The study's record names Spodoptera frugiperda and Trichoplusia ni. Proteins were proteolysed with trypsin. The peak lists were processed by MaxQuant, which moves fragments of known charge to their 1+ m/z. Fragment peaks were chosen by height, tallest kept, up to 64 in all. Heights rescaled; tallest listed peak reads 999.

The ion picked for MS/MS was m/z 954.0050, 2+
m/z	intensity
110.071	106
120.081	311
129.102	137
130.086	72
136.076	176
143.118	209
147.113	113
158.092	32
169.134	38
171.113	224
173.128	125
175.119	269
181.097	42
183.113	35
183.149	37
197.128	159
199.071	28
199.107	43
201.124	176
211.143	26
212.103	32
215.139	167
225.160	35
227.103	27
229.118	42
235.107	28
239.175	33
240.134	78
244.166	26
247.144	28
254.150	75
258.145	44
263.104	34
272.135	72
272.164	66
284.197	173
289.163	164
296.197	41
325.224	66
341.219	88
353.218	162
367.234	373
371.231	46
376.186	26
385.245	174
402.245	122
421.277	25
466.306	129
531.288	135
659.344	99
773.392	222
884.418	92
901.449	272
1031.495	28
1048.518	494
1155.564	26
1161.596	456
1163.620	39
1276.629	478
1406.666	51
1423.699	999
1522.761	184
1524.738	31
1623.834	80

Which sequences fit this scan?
{"GLLTVFDLFQNQEINR": 0.99}

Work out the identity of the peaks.
y1	175.119
y2	289.163
y3	402.245
y4	531.288
y5	659.344
y6	773.392
y7	901.449
y8	1048.518
y9	1161.596
y10	1276.629
y11	1423.699
y12	1522.761
b2	171.113
b3	284.197
b4	385.245
y1-NH3	158.092
y2-NH3	272.135
y7-NH3	884.418
y8-NH3	1031.495
y11-NH3	1406.666
b4-H2O	367.234
b5-H2O	466.306
a2	143.118
TV-CO internal	173.128
TV-H2O internal	183.113
LT-H2O internal	197.128
TV internal	201.124
LT internal	215.139
DL internal	229.118
FD-CO internal	235.107
VF internal	247.144
FD internal	263.104
FDL internal	376.186
Imm-F	120.081

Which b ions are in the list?
b2, b3 and b4.

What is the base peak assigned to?
Peak at m/z 1423.699, assigned y11: the last 11 residues (FDLFQNQEINR), charge 1+.

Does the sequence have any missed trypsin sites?
Zero missed sites.

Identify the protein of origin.
Sorting nexin-13 isoform X1 (LOC118267040, A0A9R0EIX0, Spodoptera frugiperda), residues 973 to 988; the same sequence is also encoded elsewhere (other genes: 2).